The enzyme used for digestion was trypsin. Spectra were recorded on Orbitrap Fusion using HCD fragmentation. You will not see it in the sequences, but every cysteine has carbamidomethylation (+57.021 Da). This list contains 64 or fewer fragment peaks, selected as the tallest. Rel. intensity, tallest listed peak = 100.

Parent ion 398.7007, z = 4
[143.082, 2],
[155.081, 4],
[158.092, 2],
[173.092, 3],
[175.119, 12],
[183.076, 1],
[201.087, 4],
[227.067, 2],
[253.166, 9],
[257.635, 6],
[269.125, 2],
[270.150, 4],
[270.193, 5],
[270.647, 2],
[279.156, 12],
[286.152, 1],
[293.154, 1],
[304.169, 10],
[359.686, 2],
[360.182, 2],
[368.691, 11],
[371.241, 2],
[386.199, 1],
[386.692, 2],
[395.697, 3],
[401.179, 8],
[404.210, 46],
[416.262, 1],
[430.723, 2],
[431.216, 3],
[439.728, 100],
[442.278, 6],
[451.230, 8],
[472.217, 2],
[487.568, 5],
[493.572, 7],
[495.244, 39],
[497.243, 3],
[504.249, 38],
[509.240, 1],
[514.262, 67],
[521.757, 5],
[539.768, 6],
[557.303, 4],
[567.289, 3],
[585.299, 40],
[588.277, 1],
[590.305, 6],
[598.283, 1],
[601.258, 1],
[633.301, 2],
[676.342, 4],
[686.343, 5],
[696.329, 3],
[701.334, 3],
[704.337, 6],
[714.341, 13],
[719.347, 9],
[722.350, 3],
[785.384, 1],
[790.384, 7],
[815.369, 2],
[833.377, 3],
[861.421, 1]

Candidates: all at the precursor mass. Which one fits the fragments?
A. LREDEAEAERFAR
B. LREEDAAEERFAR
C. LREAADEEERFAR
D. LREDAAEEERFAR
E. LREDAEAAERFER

E, namely LREDAEAAERFER.

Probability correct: 0.99
Peak identities: 143.08 is internal-AA, 158.09 is y1-NH3, 173.09 is internal-AE-CO, 175.12 is y1, 183.08 is internal-AE-H2O, 201.09 is internal-AE, 253.17 is b2-NH3, 257.64 is b4++, 270.19 is b2, 286.15 is y2-H2O, 293.15 is b5++, 304.17 is y4++, 359.69 is y5-H2O++, 360.18 is y9+++, 368.69 is y5++, 371.24 is a3, 395.70 is y6-NH3++, 401.18 is internal-RED, 404.21 is y6++, 430.72 is y7-H2O++, 431.22 is y7-NH3++, 439.73 is y7++, 451.23 is y3, 472.22 is internal-REDA, 493.57 is y12+++, 495.24 is y8-H2O++, 504.25 is y8++, 514.26 is b4, 539.77 is y9++, 557.30 is a5, 567.29 is b5-H2O, 585.30 is b5, 588.28 is y10-H2O++, 590.31 is y4-NH3, 686.34 is a6, 696.33 is b6-H2O, 714.34 is b6, 719.35 is y5-NH3, 785.38 is b7, 790.38 is y6-NH3, 861.42 is y7-NH3